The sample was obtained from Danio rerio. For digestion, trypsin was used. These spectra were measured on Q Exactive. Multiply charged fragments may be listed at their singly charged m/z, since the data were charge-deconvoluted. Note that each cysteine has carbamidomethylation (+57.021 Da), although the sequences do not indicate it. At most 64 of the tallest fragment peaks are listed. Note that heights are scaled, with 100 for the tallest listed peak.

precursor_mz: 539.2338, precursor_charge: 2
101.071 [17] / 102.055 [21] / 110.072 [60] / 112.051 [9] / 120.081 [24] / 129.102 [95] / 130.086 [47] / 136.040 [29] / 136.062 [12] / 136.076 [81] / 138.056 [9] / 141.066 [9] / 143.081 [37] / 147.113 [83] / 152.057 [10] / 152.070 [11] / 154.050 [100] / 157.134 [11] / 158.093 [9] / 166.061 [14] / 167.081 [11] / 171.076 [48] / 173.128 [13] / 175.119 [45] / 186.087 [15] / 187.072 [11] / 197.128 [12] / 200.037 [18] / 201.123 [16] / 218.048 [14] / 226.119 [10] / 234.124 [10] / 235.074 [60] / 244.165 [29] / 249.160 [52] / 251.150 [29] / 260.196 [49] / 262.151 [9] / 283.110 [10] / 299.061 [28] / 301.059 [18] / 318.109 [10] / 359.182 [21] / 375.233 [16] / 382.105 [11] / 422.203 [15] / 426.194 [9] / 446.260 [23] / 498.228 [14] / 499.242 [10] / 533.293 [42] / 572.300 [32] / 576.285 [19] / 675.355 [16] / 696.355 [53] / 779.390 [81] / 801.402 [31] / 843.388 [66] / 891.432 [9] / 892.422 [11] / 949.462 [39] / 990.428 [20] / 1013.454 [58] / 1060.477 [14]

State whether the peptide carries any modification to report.
Yes, it carries oxidation on M2 and oxidation on M3.

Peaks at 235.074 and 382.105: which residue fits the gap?
Gap 147.031: methionine (M) with oxidation, residue mass 147.035.

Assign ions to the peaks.
147.113 y1 +K
260.196 y2 +L
446.260 y4 +GE
533.293 y5 +S
696.355 y6 +Y
843.388 y7 +M(+15.99)
422.203 y7 2+
990.428 y8 +M(+15.99)
235.074 b2 +SM(+15.99)
382.105 b3 +M(+15.99)
129.102 y1-H2O
130.086 y1-NH3
779.390 y7-CH4SO
171.076 b2-CH4SO
318.109 b3-CH4SO
102.055 imm. E
136.076 imm. Y

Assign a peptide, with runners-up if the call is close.
SM(+15.99)M(+15.99)YSGELK
Confidence in the match: secure

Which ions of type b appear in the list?
b2 and b3.

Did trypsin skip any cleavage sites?
No missed sites.

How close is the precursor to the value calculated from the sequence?
The calculated m/z is 539.2332, so the error is +1.1 ppm.

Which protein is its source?
Inosine-5'-monophosphate dehydrogenase 1a (impdh1a, Q6GMG5), residues 481 to 489; the same sequence is also encoded elsewhere (other genes: 1).